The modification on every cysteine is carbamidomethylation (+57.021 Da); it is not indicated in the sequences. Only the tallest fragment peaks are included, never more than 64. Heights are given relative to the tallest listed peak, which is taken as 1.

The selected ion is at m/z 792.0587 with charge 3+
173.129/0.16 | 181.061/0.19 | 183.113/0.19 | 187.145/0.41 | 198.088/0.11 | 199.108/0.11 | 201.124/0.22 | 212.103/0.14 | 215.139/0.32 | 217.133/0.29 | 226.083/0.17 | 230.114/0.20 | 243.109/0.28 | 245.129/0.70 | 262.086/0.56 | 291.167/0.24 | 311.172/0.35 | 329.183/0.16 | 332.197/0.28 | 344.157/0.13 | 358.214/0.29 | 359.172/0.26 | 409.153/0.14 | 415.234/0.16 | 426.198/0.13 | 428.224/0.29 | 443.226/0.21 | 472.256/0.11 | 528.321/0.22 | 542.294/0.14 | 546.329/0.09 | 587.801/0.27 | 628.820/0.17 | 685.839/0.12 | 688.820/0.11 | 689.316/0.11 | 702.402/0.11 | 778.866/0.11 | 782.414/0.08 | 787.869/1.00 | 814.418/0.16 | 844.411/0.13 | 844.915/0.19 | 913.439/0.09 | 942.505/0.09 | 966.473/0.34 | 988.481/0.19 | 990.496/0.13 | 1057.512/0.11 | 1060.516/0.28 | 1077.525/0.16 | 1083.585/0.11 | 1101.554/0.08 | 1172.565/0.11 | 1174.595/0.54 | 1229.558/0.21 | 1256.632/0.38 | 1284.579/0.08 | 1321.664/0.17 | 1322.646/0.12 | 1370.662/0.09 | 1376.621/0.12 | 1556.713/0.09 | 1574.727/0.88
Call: VTQNPFIPTFGDDQCLLHGSK (high)
PTMs: only the fixed ones
Formula: C105H160N28O33S
Theoretical neutral mass: 2373.1423 Da
Mass error: +5.0 ppm
Backbone bonds with an ion: 11 of 20
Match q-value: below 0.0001
Protein match: Glutamate receptor ionotropic, NMDA 2B (Grin2b, Q01097)
Observed mass: 2373.154 Da
Order not fixed by the main ion series: V1-T2, P5-F6, P8-T9, G11-D12, D13-Q14, C15-L17, G19-K21
Peaks accounted for:
173.129/0.16 (a2) | 181.061/0.19 (?) | 183.113/0.19 (b2-18) | 187.145/0.41 (?) | 198.088/0.11 (?) | 199.108/0.11 (?) | 201.124/0.22 (b2) | 212.103/0.14 (?) | 215.139/0.32 (?) | 217.133/0.29 (?) | 226.083/0.17 (?) | 230.114/0.20 (?) | 243.109/0.28 (?) | 245.129/0.70 (?) | 262.086/0.56 (?) | 291.167/0.24 (y3) | 311.172/0.35 (b3-18) | 329.183/0.16 (b3) | 332.197/0.28 (?) | 344.157/0.13 (internal-TQN) | 358.214/0.29 (internal-PFI) | 359.172/0.26 (internal-NPF) | 409.153/0.14 (?) | 415.234/0.16 (a4) | 426.198/0.13 (b4-17) | 428.224/0.29 (y4) | 443.226/0.21 (b4) | 472.256/0.11 (internal-NPFI) | 528.321/0.22 (?) | 542.294/0.14 (?) | 546.329/0.09 (?) | 587.801/0.27 (?) | 628.820/0.17 (?) | 685.839/0.12 (?) | 688.820/0.11 (y12^2) | 689.316/0.11 (y12^2+i) | 702.402/0.11 (?) | 778.866/0.11 (y14-18^2) | 782.414/0.08 (b7-18) | 787.869/1.00 (y14^2) | 814.418/0.16 (y7) | 844.411/0.13 (y15^2) | 844.915/0.19 (y15^2+i) | 913.439/0.09 (?) | 942.505/0.09 (?) | 966.473/0.34 (y17^2) | 988.481/0.19 (?) | 990.496/0.13 (?) | 1057.512/0.11 (y9) | 1060.516/0.28 (?) | 1077.525/0.16 (?) | 1083.585/0.11 (?) | 1101.554/0.08 (?) | 1172.565/0.11 (?) | 1174.595/0.54 (?) | 1229.558/0.21 (y11) | 1256.632/0.38 (?) | 1284.579/0.08 (?) | 1321.664/0.17 (?) | 1322.646/0.12 (?) | 1370.662/0.09 (?) | 1376.621/0.12 (y12) | 1556.713/0.09 (y14-18) | 1574.727/0.88 (y14)

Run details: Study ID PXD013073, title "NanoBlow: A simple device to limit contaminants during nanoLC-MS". The sample analysed here came from Mus musculus. Recorded for this sample: material: brain tryptic digest; dose: 100 ng peptide injected. Proteolysis was carried out with trypsin. How were the spectra acquired? On Q Exactive, using HCD.